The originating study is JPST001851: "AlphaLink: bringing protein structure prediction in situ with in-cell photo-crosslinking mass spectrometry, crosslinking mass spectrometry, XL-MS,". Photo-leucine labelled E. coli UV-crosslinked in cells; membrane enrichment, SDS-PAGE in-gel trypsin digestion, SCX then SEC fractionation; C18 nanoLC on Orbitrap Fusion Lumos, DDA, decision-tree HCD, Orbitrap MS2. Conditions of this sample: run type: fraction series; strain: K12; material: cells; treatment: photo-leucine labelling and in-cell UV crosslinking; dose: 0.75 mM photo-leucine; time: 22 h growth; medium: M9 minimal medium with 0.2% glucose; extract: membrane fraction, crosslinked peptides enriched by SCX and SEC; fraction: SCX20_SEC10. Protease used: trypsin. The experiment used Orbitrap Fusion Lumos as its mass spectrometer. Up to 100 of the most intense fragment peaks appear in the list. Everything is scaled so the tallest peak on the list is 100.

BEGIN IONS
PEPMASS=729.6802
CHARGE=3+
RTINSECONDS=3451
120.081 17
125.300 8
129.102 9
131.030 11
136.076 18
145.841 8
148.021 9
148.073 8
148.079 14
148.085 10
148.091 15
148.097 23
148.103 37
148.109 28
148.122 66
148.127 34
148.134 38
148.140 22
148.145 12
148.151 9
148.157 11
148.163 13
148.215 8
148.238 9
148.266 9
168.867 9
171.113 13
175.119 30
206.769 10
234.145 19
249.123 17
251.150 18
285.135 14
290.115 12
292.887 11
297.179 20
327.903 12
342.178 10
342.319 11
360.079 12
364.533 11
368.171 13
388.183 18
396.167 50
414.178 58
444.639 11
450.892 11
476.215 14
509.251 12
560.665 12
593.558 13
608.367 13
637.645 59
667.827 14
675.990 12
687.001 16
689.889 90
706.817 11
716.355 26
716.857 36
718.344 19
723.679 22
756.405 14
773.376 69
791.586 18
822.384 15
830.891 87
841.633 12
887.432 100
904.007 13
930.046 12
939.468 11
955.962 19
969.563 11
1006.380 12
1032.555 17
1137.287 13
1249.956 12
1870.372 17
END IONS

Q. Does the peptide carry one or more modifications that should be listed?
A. No reportable modification.

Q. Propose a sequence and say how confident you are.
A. EFHLDNPSQYFTDYVRR
Probability: 99%
Other possibilities: none in contention

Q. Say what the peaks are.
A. 120.081 [Imm-F], 136.076 [Imm-Y], 175.119 [y1], 249.123 [a2], 297.179 [y4^2], 396.167 [b3-H2O], 414.178 [b3], 476.215 [int. PSQY], 509.251 [b4-H2O], 637.645 [y15^3], 667.827 [y10^2], 716.355 [y11^2], 716.857 [y11^2 13C], 723.679 [precursor-H2O^3], 773.376 [y12^2], 822.384 [y13-NH3^2], 830.891 [y13^2], 887.432 [y14^2], 939.468 [y7-NH3], 955.962 [y15^2]